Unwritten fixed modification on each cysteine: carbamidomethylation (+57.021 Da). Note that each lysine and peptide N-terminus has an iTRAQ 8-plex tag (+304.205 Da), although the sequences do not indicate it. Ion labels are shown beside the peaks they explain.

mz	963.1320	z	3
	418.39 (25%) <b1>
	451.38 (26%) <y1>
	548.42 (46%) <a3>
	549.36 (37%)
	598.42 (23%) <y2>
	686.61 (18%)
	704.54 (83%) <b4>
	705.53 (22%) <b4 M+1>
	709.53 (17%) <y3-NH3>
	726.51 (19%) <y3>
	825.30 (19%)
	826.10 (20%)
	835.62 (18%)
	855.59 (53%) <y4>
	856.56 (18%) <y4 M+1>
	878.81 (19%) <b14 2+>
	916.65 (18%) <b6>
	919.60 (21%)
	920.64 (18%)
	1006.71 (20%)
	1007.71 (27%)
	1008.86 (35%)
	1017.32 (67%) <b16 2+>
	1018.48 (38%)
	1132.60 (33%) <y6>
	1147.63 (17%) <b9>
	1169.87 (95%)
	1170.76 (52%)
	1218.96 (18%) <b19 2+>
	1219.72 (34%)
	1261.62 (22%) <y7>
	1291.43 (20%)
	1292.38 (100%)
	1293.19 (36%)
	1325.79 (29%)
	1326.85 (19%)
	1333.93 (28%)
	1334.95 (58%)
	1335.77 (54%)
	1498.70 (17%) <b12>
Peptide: LGTQPDSGSSTYQENYEQM(+15.99)K
Probability correct: 99%
Lower-ranked matches: n/a
Elemental formula: C108[13C]14H191N31[15N]2O45S
Monoisotopic mass: 2886.3803 Da
Bonds covered: 11 of 19
Measured neutral mass: 2886.374 Da
Order not fixed by the main ion series: G2-Q4, P5-D6, S7-S9, S10-Y12, N15-Y16

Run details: In terms of species, the sample is from Rattus rattus. The digesting enzyme was trypsin. MS instrument: LTQ Orbitrap Velos | fragmentation: CID. Fragment tolerance: 0.5 m/z.